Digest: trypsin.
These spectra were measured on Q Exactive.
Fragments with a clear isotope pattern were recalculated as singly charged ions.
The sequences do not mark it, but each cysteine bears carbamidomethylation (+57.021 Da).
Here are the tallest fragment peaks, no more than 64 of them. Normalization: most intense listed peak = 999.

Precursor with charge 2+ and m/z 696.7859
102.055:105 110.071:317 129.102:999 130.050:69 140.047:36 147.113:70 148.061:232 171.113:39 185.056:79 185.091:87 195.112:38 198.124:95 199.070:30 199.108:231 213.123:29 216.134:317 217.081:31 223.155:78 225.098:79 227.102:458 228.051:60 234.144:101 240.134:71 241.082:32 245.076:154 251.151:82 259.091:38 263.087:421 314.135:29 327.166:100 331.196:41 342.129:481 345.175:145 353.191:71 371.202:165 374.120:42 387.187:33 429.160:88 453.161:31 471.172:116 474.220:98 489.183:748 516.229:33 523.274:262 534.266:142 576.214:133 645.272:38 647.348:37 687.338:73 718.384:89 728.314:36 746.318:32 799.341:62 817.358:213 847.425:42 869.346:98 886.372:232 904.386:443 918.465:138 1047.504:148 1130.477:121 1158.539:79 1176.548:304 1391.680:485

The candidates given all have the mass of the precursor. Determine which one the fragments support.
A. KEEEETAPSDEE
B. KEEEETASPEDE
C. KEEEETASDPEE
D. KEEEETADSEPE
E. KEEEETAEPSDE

Candidate B: KEEEETASPEDE. Matched b and y fragment ions: 7 for A, 11 for B, 9 for C, 7 for D and 9 for E.

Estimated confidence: 0.99
Peak identities:
| m/z | ion |
|---|---|
| 148.061 | y1 |
| 263.087 | y2 |
| 489.183 | y4 |
| 576.214 | y5 |
| 387.187 | b3 |
| 516.229 | b4 |
| 645.272 | b5 |
| 746.318 | b6 |
| 817.358 | b7 |
| 904.386 | b8 |
| 1130.477 | b10 |
| 130.050 | y1-H2O |
| 245.076 | y2-H2O |
| 374.120 | y3-H2O |
| 471.172 | y4-H2O |
| 240.134 | b2-H2O |
| 728.314 | b6-H2O |
| 799.341 | b7-H2O |
| 886.372 | b8-H2O |
| 314.135 | internal-SPE |
| 342.129 | internal-PED |
| 429.160 | internal-SPED |
| 102.055 | immonium E |